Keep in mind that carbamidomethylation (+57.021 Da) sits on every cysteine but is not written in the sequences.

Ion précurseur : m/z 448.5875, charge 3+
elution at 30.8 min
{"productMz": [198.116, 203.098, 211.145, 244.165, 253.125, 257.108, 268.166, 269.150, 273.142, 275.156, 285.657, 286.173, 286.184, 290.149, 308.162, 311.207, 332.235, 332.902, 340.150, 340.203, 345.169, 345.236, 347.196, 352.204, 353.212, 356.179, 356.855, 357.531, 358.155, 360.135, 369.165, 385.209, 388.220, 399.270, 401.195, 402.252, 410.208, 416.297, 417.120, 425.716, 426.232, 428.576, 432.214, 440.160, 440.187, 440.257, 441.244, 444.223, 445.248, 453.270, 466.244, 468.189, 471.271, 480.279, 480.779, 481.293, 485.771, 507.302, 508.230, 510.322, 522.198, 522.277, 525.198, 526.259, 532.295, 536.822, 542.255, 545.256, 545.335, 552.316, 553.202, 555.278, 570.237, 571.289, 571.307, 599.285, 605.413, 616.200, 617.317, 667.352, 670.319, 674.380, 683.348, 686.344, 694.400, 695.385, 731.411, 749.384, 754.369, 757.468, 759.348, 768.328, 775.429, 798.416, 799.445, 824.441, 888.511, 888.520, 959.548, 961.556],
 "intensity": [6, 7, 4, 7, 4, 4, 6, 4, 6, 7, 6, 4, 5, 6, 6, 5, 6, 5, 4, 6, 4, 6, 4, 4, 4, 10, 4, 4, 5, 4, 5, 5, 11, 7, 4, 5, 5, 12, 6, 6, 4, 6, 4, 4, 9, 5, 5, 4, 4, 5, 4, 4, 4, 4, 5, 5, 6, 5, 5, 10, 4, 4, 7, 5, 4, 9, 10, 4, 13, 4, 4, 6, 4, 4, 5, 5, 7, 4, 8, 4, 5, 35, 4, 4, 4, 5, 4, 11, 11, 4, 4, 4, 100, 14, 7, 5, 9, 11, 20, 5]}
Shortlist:
* AEALAITEEIKR (99%)
Elemental formula: C58H102N16O20 | Calculated monoisotopic mass: 1342.7456 Da | Precursor mass error: -3.7 ppm | Share of listed intensity explained: 34% | Cleavages seen: 7 of 11 | Source protein: DNA mismatch repair protein MutL (mutL, B8H173) | Location: 171-182 | Species: Caulobacter vibrioides | Observed mass: 1342.741 Da | Order not shown by the fragments: A1-A3, I10-R12
Assigned peaks:
775.429,y6
674.380,y5
959.548,y8
545.335,y4
416.297,y3
388.220,y6++
536.822,y9++
888.511,y7
399.270,y3-NH3
268.166,internal AIT-H2O
286.184,y2-NH3
385.209,b4
471.271,y8-H2O++
480.279,y8++
286.173,internal AIT

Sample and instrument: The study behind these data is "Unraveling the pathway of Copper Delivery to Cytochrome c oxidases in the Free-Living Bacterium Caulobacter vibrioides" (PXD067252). Species sampled: Caulobacter vibrioides NA1000. The sample: strain: NA1000; material: whole cells. Digestion: trypsin. These spectra were measured on timsTOF Pro.